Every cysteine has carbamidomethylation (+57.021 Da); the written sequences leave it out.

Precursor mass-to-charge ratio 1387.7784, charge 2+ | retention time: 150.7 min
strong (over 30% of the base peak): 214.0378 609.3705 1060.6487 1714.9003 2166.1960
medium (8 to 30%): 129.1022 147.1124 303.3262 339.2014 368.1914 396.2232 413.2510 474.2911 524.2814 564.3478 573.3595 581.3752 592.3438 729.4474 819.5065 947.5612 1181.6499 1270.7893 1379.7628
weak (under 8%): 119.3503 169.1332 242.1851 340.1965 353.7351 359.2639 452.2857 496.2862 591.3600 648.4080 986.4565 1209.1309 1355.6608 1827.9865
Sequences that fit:
- LKGNPVPIQLPIGAEENFQGVVDLVK | probable, 90%
Elemental formula: C127H208N32O37 | Mass error: +1.6 ppm | Bonds covered: 12 of 25 | Observed mass: 2773.542 Da
Fragment matches: 129.1022 is y1-H2O+, 147.1124 is y1+, 242.1851 is b2+, 339.2014 is int. PIQ, 359.2639 is y3+, 368.1914 is int. GNPV, 396.2232 is b4-NH3+, 413.2510 is b4+, 452.2857 is int. PIQL, 474.2911 is y4+, 573.3595 is y5+, 581.3752 is a6+, 591.3600 is b6-H2O+, 592.3438 is b6-NH3+, 609.3705 is b6+, 648.4080 is int. PVPIQL, 729.4474 is y7+, 819.5065 is b8+, 947.5612 is b9+, 1060.6487 is b10+, 1181.6499 is y22++, 1270.7893 is b12+, 1714.9003 is y16+, 1827.9865 is y17+, 2166.1960 is y20+

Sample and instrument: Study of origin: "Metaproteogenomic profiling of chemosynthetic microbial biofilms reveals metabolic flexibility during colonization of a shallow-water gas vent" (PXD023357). Recorded for this sample: organism: microbial mat metagenome (Epsilon- and Gammaproteobacteria); material: filamentous microbial biofilm; setting: shallow-water marine gas vent, about 3 m depth; extract: total protein, Laemmli buffer and urea, in-gel trypsin digest; method: label-free nanoLC-MS/MS, C18, Q Exactive HF, data-dependent acquisition. The protease here was trypsin.